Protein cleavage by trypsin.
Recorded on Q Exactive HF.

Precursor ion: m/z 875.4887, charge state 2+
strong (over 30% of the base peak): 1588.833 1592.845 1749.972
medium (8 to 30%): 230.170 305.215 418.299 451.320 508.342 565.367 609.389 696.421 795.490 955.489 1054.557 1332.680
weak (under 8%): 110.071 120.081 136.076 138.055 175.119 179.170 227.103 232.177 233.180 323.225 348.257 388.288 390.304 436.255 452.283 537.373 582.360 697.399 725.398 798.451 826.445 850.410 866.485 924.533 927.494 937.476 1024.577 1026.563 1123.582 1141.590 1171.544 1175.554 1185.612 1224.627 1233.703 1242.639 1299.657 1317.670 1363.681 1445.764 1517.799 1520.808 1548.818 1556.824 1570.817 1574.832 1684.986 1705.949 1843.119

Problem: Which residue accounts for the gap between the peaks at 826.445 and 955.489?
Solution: The separation is 129.044, consistent with glutamate (E) at residue mass 129.043.

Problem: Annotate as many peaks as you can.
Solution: imm. F 120.081 | tag ion 305.215 | a(1) 390.304 | b(1) 418.299 | y(1) 451.320 | y(2) 508.342 | a(2) 537.373 | b(2) 565.367 | y(3) 609.389 | y(4) 696.421 | a(3) 697.399 | b(3) 725.398 | y(5) 795.490 | a(4) 798.451 | b(4) 826.445 | p-H2O^2 866.485 | y(6) 924.533 | a(5) 927.494 | b(5)-H2O 937.476 | b(5) 955.489 | a(6) 1026.563 | b(6) 1054.557 | b(7)-H2O 1123.582 | b(7) 1141.590 | y(8) 1185.612 | b(8)-H2O 1224.627 | b(8) 1242.639 | b(9) 1299.657 | y(9) 1332.680 | p 1749.972

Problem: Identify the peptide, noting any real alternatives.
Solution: [+304.2071]-LFC[+57.0215]TEVSTGK[+304.2071]
How sure: almost certain

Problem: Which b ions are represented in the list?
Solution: b1, b2, b3, b4, b5, b6, b7, b8 and b9.

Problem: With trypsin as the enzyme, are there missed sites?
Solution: No, none.

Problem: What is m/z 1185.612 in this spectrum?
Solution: Ion: y(8). m/z: 1185.612. Corresponds to the last 8 residues (CTEVSTGK), charge 1+.